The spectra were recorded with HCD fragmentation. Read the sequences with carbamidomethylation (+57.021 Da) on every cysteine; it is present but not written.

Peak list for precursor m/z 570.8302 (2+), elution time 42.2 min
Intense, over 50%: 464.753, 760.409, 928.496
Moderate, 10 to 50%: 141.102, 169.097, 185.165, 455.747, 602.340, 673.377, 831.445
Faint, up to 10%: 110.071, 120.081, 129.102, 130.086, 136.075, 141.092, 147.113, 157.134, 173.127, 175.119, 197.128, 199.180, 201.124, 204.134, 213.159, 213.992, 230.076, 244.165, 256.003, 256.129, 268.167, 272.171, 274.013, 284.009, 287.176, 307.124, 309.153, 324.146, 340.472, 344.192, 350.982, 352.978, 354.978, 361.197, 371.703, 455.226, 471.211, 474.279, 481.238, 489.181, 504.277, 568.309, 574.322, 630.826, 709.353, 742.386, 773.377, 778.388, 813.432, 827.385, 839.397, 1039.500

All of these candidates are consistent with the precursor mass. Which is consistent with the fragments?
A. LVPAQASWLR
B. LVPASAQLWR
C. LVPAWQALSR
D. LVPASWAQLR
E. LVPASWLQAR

Answer: B, LVPASAQLWR.

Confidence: 99%
Peak labels: [(464.753, "y_8(2+)"), (760.409, "y_6"), (928.496, "y_8"), (831.445, "y_7"), (185.165, "a_2"), (169.097, "PA internal"), (141.102, "PA-28 internal"), (673.377, "y_5"), (455.747, "y_8-18(2+)"), (602.340, "y_4"), (213.159, "b_2"), (175.119, "y_1"), (474.279, "y_3"), (256.129, "PAS internal"), (361.197, "y_2"), (813.432, "y_7-18"), (455.226, "PASAQ internal"), (568.309, "PASAQL internal"), (371.703, "y_6-18(2+)"), (268.167, "VPA internal"), (197.128, "VP internal")]